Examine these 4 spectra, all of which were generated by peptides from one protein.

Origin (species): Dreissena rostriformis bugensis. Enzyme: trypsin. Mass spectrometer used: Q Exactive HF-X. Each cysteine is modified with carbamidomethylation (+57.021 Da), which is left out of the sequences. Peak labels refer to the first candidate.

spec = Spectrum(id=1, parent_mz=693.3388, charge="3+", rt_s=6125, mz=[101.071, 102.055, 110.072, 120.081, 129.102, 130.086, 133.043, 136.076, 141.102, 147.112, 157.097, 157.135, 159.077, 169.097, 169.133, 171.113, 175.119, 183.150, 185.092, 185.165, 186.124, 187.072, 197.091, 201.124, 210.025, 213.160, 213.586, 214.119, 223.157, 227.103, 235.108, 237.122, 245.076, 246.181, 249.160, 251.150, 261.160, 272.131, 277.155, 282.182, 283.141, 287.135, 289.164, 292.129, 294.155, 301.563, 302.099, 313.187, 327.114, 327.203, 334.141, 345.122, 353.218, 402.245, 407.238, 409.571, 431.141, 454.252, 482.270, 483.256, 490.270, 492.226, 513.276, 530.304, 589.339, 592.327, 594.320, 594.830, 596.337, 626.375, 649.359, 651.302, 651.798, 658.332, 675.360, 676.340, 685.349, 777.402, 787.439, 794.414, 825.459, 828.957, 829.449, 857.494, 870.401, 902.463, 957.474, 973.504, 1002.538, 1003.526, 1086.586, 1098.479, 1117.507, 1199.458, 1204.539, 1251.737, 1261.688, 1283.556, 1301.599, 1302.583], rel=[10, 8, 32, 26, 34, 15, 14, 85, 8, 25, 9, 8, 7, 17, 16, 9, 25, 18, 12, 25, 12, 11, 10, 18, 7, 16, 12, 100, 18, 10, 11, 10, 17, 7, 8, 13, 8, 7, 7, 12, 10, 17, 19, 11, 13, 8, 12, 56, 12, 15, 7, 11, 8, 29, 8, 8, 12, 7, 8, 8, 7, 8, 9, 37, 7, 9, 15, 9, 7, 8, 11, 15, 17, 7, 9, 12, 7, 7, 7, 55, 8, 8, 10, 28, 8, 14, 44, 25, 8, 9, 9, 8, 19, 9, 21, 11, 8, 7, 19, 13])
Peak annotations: {"y1+ +R": 175.119, "y2+ +N": 289.164, "y3+ +L": 402.245, "y4+ +Q": 530.304, "y6+ +TY": 794.414, "y7+ +Y": 957.474, "y8+ +C": 1117.507, "y9+ +S": 1204.539, "y10+ +P": 1301.599, "y10++": 651.302, "b2+ +VN": 214.119, "b3+ +V": 313.187, "b5+ +LY": 589.339, "b7+ +ST": 777.402, "y2-NH3+": 272.131, "y4-NH3+": 513.276, "y5-NH3+": 676.340, "b2-NH3+": 197.091, "a2+": 186.124, "int PSC-H2O": 327.114, "int NVL": 327.203, "int PSC": 345.122, "imm. Q": 101.071, "imm. C(cam)": 133.043, "imm. Y": 136.076, "y10++ isotope": 651.798}
Peptide candidates:
#1 VNVLYSTPSCYTYQLNR (0.99)

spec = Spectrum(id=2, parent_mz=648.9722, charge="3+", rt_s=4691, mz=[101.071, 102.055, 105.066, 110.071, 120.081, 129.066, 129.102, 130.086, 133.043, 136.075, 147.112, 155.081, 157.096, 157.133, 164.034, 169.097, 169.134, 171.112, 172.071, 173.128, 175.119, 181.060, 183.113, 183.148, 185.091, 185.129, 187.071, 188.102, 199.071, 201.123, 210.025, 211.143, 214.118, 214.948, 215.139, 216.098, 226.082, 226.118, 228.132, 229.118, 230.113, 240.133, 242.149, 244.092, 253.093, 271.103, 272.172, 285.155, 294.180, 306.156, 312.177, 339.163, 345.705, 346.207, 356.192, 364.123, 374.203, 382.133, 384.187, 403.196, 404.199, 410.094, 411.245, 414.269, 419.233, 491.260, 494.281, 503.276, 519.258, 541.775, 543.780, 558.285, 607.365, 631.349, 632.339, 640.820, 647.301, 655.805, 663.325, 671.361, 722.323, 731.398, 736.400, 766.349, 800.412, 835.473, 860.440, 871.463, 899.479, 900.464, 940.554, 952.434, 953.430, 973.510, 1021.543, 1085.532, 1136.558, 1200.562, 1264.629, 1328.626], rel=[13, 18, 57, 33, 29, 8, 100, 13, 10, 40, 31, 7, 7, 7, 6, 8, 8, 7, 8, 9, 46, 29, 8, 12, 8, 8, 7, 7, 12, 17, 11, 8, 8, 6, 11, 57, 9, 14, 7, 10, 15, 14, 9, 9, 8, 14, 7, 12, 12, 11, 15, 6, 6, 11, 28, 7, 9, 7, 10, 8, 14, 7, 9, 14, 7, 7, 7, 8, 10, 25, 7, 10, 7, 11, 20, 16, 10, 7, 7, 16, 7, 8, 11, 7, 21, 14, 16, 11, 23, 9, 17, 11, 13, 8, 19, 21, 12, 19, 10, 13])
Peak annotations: {"y1+ +R": 175.119, "y2+ +H": 312.177, "y3+ +V": 411.245, "y4+ +M(+15.99)": 558.285, "y5+ +L": 671.361, "y6+ +E": 800.412, "y7+ +V": 899.479, "y9+ +GE": 1085.532, "y10+ +D": 1200.562, "y11+ +Q": 1328.626, "b2+ +SQ": 216.098, "y4-CH4SO+": 494.281, "y5-CH4SO+": 607.365, "y7-CH4SO+": 835.473, "y9-CH4SO+": 1021.543, "y11-CH4SO+": 1264.629, "y11-H2O++": 655.805, "b2-NH3+": 199.071, "a2+": 188.102, "imm. Q": 101.071, "imm. E": 102.055, "imm. H": 110.071}
Peptide candidates:
#1 SQGGSSIQDGEVELM(+15.99)VHR (0.99)

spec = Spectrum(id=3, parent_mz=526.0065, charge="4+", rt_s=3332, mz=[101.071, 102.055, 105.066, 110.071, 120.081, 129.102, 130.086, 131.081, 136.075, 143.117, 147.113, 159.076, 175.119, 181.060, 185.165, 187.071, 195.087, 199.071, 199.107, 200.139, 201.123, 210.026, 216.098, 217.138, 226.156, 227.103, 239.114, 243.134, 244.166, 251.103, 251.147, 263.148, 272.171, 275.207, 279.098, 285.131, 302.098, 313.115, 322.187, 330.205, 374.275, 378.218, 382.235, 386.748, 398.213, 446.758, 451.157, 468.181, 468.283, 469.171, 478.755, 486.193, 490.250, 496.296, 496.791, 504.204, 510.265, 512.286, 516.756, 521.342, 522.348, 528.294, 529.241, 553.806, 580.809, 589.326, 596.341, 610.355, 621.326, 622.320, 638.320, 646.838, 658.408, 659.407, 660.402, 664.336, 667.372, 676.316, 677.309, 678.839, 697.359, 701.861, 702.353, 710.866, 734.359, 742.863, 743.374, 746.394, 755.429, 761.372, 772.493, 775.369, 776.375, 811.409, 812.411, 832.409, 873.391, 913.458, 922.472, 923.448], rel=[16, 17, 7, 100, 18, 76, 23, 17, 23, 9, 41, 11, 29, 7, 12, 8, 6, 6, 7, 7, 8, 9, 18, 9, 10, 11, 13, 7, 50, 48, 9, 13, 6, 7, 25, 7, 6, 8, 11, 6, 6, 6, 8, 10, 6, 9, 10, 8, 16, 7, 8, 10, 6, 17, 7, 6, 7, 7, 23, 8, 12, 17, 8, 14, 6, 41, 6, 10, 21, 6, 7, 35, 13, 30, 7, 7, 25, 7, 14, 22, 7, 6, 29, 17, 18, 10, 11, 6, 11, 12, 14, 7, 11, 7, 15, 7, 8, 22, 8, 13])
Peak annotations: {"y1+ +R": 175.119, "y3+ +HR": 468.283, "y7++": 478.755, "y8++ +V": 528.294, "y10++ +GE": 621.326, "y11++ +D": 678.839, "y12++ +Q": 742.863, "b2+ +SQ": 216.098, "b6+": 504.204, "y5-NH3+": 697.359, "y7-CH4SO++": 446.758, "y8-CH4SO++": 496.296, "y10-CH4SO++": 589.326, "y11-CH4SO++": 646.838, "y12-CH4SO++": 710.866, "y12-NH3++": 734.359, "b2-NH3+": 199.071, "b4-NH3+": 313.115, "b6-H2O+": 486.193, "int DGE": 302.098, "imm. Q": 101.071, "imm. E": 102.055, "imm. H": 110.071}
Peptide candidates:
#1 SQGGSSIQDGEVELM(+15.99)VHRR (0.99)
Probably co-isolated: DYLHFVKK, 2+, precursor 525.29. Ions: y1+ 147.113, y2+ 275.207, b2+ 279.098, y3+ 374.275, y4+ 521.342, b4+ 529.241, y5+ 658.408

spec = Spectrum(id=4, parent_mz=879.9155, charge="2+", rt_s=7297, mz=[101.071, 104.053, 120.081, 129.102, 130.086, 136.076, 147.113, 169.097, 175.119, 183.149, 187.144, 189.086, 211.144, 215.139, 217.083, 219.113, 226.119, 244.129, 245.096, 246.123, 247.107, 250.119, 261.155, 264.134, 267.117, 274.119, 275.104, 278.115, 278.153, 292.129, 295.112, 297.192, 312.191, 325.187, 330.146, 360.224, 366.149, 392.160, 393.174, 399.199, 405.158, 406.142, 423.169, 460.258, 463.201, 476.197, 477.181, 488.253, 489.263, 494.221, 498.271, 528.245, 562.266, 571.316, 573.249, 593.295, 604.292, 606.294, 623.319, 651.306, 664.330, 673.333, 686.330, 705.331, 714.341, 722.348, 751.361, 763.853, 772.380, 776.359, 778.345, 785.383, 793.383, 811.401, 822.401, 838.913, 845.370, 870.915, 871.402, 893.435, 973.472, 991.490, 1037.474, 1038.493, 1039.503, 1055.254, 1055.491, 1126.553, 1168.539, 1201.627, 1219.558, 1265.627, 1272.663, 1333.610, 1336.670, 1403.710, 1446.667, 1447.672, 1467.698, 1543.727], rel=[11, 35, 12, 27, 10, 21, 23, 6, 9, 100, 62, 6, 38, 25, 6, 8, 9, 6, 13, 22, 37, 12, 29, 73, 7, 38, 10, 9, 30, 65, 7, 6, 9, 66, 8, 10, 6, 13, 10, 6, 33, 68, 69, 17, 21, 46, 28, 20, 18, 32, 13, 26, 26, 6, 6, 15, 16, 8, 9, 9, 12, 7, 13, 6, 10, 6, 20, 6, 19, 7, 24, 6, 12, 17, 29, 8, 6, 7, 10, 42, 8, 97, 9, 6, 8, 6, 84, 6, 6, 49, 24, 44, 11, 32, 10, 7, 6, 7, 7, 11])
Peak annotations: {"y1+ +K": 147.113, "y2+ +M": 278.153, "y3+ +D": 393.174, "y4+ +T": 494.221, "y5+ +V": 593.295, "y6+ +A": 664.330, "y7+ +F": 811.401, "y9+ +PM(+15.99)": 1055.491, "y9++": 528.245, "y12+ +APL": 1336.670, "y13+ +M": 1467.698, "b2+ +QY": 292.129, "b3+ +M": 423.169, "y1-H2O+": 129.102, "y1-NH3+": 130.086, "y7-H2O+": 793.383, "y9-CH4SO+": 991.490, "y9-H2O+": 1037.474, "y11-CH4SO+": 1201.627, "y12-CH4SO+": 1272.663, "y13-CH4SO+": 1403.710, "b2-H2O+": 274.119, "b2-NH3+": 275.104, "b3-H2O+": 405.158, "b3-NH3+": 406.142, "b4-H2O+": 476.197, "b4-NH3+": 477.181, "b5-H2O+": 573.249, "b6-H2O+": 686.330, "a1+": 101.071, "a2+": 264.134, "precursor-H2O++": 870.915, "precursor-NH3++": 871.402, "int AP": 169.097, "int PL-CO": 183.149, "int TD-CO": 189.086, "int PL": 211.144, "int TD": 217.083, "int FA": 219.113, "int PM(+15.99)": 245.096, "int YM-CO": 267.117, "int YM": 295.112, "int YMA": 366.149, "int PM(+15.99)F": 392.160, "int YMAP": 463.201, "int PM(+15.99)FAV": 562.266, "int PLPM(+15.99)FA": 673.333, "imm. M": 104.053, "imm. F": 120.081, "imm. Y": 136.076}
Peptide candidates:
#1 QYMAPLPM(+15.99)FAVTDMK (0.99)

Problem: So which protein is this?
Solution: alpha-mannosidase (DPMN_035724, A0A9D4M9P2, Dreissena polymorpha).

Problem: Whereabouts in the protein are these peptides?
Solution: VNVLYSTPSCYTYQLNR (643-659), SQGGSSIQDGEVELMVHR (1101-1118), SQGGSSIQDGEVELMVHRR (1101-1119), QYMAPLPMFAVTDMK (1169-1183).

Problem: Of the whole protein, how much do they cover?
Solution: 4% of the protein: 51 of 1342 residues.